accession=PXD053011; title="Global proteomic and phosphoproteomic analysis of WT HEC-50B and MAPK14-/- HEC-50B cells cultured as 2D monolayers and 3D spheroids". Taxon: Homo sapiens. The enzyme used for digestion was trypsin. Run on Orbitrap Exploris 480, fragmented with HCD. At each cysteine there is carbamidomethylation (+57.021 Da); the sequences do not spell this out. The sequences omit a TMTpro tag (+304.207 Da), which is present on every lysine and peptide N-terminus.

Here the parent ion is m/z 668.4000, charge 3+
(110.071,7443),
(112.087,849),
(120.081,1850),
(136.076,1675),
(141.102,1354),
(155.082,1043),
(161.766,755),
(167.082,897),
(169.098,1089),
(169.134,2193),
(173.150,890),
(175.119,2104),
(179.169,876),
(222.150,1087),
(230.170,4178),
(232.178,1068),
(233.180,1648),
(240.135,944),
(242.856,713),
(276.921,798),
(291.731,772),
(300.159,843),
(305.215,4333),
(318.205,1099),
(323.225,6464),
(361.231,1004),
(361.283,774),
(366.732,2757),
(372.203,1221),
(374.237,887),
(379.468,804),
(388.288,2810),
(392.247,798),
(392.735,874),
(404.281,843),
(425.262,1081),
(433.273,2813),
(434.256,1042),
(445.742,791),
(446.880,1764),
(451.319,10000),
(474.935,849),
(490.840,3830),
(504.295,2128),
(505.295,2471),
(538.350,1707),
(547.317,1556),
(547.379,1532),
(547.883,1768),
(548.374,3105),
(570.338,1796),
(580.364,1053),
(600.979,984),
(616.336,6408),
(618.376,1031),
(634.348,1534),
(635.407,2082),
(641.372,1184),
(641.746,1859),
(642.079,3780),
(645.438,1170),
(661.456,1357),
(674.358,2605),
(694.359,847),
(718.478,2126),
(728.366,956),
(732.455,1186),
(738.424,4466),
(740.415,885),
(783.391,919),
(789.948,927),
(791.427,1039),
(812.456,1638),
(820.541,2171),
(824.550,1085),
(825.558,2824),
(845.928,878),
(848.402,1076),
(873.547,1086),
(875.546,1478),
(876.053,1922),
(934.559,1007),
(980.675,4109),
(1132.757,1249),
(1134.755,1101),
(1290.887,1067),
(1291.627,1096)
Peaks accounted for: 451.319 y_1 +K; 980.675 y_3 +PK; 490.840 y_3++; 547.379 y_4++ +L; 645.438 y_6++ +PV; 433.273 b_1 +Q; 547.317 b_2 +N; 616.336 b_3-H3PO4; 812.456 b_5-H3PO4; 305.215 tag ion; 547.883 y_4++ isotope
Leading candidate: QNS(ph)PVLPKK [99%]
Mods: phosphorylation on S3 | Formula: C69[13C]21H155N16[15N]6O25P | Calculated monoisotopic mass: 2002.1798 Da | Error: -0.8 ppm | Matched intensity: 24% | Backbone bonds with an ion: 6 of 8 | From protein: Ubiquitin carboxyl-terminal hydrolase 24 (USP24, Q9UPU5) | Taxon: Homo sapiens | Observed mass: 2002.178 Da | Termini: one end was not made by the enzyme | Order not shown by the fragments: P4-V5, P7-K8